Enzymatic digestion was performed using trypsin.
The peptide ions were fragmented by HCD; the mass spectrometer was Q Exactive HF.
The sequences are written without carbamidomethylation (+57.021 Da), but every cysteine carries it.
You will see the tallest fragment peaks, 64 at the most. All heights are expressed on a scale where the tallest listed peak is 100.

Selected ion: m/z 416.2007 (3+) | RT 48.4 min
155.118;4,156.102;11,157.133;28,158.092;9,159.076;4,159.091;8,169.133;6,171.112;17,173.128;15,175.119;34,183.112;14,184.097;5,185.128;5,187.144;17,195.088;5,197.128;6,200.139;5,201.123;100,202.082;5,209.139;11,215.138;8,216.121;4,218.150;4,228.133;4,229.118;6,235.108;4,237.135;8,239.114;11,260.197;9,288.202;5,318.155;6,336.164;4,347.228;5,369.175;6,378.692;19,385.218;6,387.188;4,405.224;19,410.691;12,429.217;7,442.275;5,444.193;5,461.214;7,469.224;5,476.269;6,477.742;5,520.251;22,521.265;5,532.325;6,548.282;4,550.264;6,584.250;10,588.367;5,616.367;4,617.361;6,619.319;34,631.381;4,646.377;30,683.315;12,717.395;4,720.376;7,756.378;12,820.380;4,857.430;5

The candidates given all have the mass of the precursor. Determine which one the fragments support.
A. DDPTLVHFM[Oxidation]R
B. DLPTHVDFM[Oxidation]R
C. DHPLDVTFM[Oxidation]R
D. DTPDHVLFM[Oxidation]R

B, namely DLPTHVDFM[Oxidation]R. Matched ions (b and y): 2 for A, 8 for B, 2 for C and 2 for D.

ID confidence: 99%
Matched peaks:
158.092 y1-NH3
175.119 y1
201.123 a2
229.118 b2
318.155 int PTH-H2O
336.164 int PTH
378.692 y6-CH4SO 2+
405.224 y3-CH4SO
410.691 y6 2+
429.217 y7-CH4SO 2+
461.214 y7 2+
469.224 y3
520.251 y4-CH4SO
550.264 int PTHVD
584.250 y4
619.319 y5-CH4SO
683.315 y5
756.378 y6-CH4SO
820.380 y6
857.430 y7-CH4SO